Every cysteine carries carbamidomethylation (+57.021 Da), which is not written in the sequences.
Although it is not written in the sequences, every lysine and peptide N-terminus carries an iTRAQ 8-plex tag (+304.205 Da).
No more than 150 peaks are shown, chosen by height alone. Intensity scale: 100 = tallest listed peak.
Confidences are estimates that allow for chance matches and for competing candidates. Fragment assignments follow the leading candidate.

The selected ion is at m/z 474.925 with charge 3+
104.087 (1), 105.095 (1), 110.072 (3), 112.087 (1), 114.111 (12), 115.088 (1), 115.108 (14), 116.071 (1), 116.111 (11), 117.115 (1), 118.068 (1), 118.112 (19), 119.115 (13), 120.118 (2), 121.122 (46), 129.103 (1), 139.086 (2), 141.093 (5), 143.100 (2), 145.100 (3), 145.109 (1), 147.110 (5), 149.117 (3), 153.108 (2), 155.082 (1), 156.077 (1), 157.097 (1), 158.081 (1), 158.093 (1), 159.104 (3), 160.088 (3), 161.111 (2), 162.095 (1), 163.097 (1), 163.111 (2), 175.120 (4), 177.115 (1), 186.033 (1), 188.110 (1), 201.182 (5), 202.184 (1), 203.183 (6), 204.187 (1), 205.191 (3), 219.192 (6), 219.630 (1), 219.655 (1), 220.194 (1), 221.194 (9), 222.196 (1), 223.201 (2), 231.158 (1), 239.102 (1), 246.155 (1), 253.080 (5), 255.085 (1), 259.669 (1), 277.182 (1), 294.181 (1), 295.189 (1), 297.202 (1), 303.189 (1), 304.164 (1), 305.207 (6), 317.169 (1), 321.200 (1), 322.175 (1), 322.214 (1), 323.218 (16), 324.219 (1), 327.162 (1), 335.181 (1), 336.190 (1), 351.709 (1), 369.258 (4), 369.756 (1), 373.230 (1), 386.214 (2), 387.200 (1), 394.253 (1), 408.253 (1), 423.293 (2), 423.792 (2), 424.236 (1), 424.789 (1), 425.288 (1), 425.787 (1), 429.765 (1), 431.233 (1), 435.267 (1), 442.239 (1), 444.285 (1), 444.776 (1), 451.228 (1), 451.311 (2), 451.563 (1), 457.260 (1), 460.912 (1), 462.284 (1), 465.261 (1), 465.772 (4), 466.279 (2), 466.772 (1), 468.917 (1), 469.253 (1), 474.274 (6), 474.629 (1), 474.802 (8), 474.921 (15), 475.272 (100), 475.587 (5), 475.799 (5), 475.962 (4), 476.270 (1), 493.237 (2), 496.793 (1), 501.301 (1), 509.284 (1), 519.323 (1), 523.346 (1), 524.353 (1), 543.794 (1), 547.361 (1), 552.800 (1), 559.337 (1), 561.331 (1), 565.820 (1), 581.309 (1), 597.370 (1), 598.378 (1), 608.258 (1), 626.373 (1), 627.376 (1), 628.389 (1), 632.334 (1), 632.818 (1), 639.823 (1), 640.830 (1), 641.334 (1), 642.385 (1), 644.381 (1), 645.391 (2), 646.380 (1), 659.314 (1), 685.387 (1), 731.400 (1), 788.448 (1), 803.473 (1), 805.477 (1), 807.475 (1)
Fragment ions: Imm-R-NH3 = 112.09 | tag reporter = 114.11 | tag reporter = 115.11 | tag reporter = 116.11 | tag reporter = 117.12 | tag reporter = 118.11 | tag reporter = 119.12 | tag reporter = 120.12 | tag reporter = 121.12 | y_1-NH3 = 158.09 | y_3++ = 160.09 | y_1 = 175.12 | b_1++ = 231.16 | b_2++ = 259.67 | b_4++ = 351.71 | b_5++ = 408.25 | b_6-NH3++ = 457.26 | b_6++ = 465.77 | prec-H2O+++ = 468.92 | prec-H2O+++ isotope = 469.25 | prec+++ = 474.92 | y_5 = 493.24 | b_2-NH3 = 501.30 | b_7++ = 509.28 | b_8-H2O++ = 543.79 | b_8++ = 552.80 | b_9++ = 581.31 | b_3-H2O = 597.37 | y_6 = 608.26 | b_4-NH3 = 685.39
Peptide call: RGPSIDSSGSR
Probability: 0.75
Not ruled out: nothing close

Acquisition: Sample from Penaeus vannamei. Experimental condition: material: hepatopancreas; treatment: white spot syndrome virus infection; time: 12 h post infection. The peptides come from proteins digested with trypsin. Spectra were acquired on Q Exactive HF.